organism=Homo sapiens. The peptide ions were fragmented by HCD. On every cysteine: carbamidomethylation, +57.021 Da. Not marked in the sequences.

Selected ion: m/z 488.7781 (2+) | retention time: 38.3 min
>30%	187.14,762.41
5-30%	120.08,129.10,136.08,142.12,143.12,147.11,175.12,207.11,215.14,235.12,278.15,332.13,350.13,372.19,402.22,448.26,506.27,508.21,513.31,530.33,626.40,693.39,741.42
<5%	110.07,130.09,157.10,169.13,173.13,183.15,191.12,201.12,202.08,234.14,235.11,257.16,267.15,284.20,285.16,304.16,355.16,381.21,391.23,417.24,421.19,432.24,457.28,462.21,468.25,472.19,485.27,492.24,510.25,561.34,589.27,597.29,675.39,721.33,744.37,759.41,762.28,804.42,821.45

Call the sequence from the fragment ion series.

In neutral form, the 2+ precursor at m/z 488.7781 has a mass of 975.542 Da.

y ladder, read from the C-terminal end, beginning with water plus a proton (19.018):
y1 147.11: +128.09 = K
y2 278.15: +131.04 = M
y3 391.23: +113.08 = L/I
y4 448.26: +57.03 = G
y5 561.34: +113.08 = L/I
y6 675.39: +114.05 = N
y7 762.41: +87.02 = S
Mass difference, last y ion to MH+: 214.14 = a gap consistent with L/I + T

Together the steps give <gap 214.14>SNLGLMK, with each open stretch written as its mass. L is written for L/I.

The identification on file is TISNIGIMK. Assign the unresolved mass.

- TI: calculated 214.132, observed 214.14
Calculated mass 975.542 Da; observed 975.542 Da.

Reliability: 99%
Peak assignments: {"y1-H2O": 129.10, "y1-NH3": 130.09, "y1": 147.11, "a2": 187.14, "b2": 215.14, "y2": 278.15, "IGI internal": 284.20, "NIG internal": 285.16, "SNIG internal": 372.19, "y3": 391.23, "y4": 448.26, "y5": 561.34, "y6": 675.39, "y7": 762.41}